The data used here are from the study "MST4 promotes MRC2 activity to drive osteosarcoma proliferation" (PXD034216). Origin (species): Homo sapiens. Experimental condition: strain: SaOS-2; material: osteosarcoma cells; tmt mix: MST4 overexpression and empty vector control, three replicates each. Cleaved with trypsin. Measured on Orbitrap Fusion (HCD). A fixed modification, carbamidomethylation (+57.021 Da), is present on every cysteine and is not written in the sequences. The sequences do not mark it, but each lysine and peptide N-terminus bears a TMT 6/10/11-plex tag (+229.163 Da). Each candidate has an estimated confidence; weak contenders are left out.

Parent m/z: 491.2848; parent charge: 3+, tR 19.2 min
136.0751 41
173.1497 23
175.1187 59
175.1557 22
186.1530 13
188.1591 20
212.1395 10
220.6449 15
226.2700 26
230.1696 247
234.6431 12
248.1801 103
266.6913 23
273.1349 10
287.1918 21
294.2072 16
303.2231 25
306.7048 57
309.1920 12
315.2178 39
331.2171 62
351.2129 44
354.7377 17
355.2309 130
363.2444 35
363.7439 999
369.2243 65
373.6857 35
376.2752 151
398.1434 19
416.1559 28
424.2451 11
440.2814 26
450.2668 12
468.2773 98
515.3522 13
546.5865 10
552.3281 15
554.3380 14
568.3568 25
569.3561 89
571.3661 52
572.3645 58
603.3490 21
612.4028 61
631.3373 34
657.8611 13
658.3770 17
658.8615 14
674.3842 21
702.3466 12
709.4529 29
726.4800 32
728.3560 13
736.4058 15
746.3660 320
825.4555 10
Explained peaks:
- y1, 376.2752
- y2++, 266.6913
- y3++, 315.2178
- y4, 726.4800
- y4++, 363.7439
- b1, 331.2171
- b2, 468.2773
- b2++, 234.6431
- b3, 631.3373
- b4, 746.3660
- b4++, 373.6857
- y2-NH3, 515.3522
- y3-NH3, 612.4028
- y3-NH3++, 306.7048
- y4-NH3, 709.4529
- y4-NH3++, 355.2309
- b2-H2O, 450.2668
- b4-H2O, 728.3560
- a1, 303.2231
- a2, 440.2814
- a3, 603.3490
- PPR internal, 351.2129
- HYD internal, 416.1559
- imm Y, 136.0751
- cleaved tag, 230.1696
Potential peptides:
1) THYDPPRK	99%
PTMs: only the fixed ones | Precursor error: -1.6 ppm | Cleavages seen: 7 of 7 | Measured neutral mass: 1470.833 Da